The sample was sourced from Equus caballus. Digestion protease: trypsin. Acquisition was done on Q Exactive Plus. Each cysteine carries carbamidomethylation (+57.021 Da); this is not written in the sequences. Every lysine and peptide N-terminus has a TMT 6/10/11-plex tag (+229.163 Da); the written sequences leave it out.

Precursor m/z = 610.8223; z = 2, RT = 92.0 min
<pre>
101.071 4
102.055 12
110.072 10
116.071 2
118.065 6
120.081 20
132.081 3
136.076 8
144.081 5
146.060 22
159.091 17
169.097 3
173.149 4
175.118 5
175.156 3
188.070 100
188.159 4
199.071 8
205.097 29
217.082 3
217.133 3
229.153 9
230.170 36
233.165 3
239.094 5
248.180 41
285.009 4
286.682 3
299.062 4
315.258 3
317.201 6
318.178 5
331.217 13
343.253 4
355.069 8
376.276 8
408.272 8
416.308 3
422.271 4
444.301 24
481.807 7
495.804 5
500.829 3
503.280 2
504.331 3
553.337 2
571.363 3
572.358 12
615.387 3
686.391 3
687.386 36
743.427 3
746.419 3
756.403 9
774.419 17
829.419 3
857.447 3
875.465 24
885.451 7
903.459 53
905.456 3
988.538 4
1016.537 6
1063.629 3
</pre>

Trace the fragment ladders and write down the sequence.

Neutral precursor mass: 1219.630 Da, from m/z 610.8223 at charge 2+.

b series, N-terminal end first, starting from the mass of a proton (1.007):
b1 331.217: +330.210 = T with the terminal +229.16
b2 444.301: +113.084 = L/I
b3 572.358: +128.057 = Q
b4 687.386: +115.028 = D
b5 774.419: +87.033 = S
b6 903.459: +129.040 = E
b7 1016.537: +113.078 = L/I
What remains between the final b ion and the whole peptide (MH+, less water)? 186.09 = W

With a calculated mass of 1219.629 Da, TIQDSEIW is the matched peptide. Note that the steps do not separate L from I.

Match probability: 99%
Fragment assignments:
- y1, 205.097
- y2, 318.178
- b1, 331.217
- b2, 444.301
- b3, 572.358
- b4, 687.386
- b5, 774.419
- b6, 903.459
- b7, 1016.537
- b5-18, 756.403
- b6-18, 885.451
- a2, 416.308
- a5, 746.419
- a6, 875.465
- immonium Q, 101.071
- immonium E, 102.055
- immonium W, 159.091
- intact tag, 230.170